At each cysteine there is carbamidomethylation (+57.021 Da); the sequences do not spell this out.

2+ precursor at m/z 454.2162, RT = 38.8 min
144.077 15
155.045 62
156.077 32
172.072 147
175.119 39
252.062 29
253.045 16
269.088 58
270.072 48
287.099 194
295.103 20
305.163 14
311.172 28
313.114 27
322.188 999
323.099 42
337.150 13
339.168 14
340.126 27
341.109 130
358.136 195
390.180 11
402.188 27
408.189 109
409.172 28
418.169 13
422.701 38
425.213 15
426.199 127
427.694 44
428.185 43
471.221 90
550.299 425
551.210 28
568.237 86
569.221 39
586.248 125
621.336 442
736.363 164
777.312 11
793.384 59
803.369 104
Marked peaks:
* 175.119 = y1
* 322.188 = y2
* 550.299 = y4
* 621.336 = y5
* 311.172 = y5++
* 736.363 = y6
* 793.384 = y7
* 172.072 = b2
* 287.099 = b3
* 358.136 = b4
* 471.221 = b5
* 586.248 = b6
* 305.163 = y2-NH3
* 155.045 = b2-NH3
* 269.088 = b3-H2O
* 270.072 = b3-NH3
* 340.126 = b4-H2O
* 341.109 = b4-NH3
* 568.237 = b6-H2O
* 569.221 = b6-NH3
* 144.077 = a2
Sequences that fit:
1) NGDALDFR (0.99)
Modified residues: none
Theoretical neutral mass: 906.4195 Da
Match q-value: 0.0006
From protein: Merozoite surface protein MSA180 (PF3D7_1014100, Q8IJQ4)
Taxon: Plasmodium falciparum
Measured neutral mass: 906.418 Da

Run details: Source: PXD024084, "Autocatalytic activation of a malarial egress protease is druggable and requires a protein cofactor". Organism: Plasmodium falciparum 3D7. Sample conditions: material: schizonts (in human erythrocytes); extract: anti-HA immunoprecipitate, SDS-PAGE gel band; fraction: gel band I. The digest was prepared with trypsin. Instrument used: Orbitrap Fusion Lumos. Fragmentation used: CID.